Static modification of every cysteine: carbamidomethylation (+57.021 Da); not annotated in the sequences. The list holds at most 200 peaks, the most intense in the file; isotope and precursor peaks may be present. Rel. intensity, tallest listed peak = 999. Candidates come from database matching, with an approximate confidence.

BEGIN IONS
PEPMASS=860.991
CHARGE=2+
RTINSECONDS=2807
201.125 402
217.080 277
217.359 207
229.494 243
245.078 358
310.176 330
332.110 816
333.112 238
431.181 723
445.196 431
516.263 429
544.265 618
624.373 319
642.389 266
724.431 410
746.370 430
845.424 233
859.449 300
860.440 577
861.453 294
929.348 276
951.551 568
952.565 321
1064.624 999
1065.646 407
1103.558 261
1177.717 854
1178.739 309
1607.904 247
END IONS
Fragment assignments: y2 (310.18), y6 (724.43), y8 (951.55), y9 (1064.62), y10 (1177.72), y14 (1607.90), b2 (201.13), b4 (445.20), b5 (544.27), internal ED (245.08), internal SED (332.11), internal SEDV (431.18), internal SED M+1 (333.11)
Putative peptide: ISEDVIINLTSLIYK [confident, 99%]
PTMs: none; Molecular formula: C79H133N17O25; Cleavages seen: 8 of 14; Observed mass: 1719.967 Da; Residues the ladder does not order: E3-D4, N8-L9, T10-I13, Y14-K15

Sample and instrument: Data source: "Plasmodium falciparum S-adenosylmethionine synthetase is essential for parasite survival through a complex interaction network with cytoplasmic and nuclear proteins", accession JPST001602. Experimental condition: organism: Plasmodium falciparum; strain: NF54; extract: streptavidin pull-down of biotinylated proteins; method: nanoLC-MS/MS Orbitrap Exploris 480 DDA positive mode. Digestion protease: trypsin. Note that fragmentation was by HCD.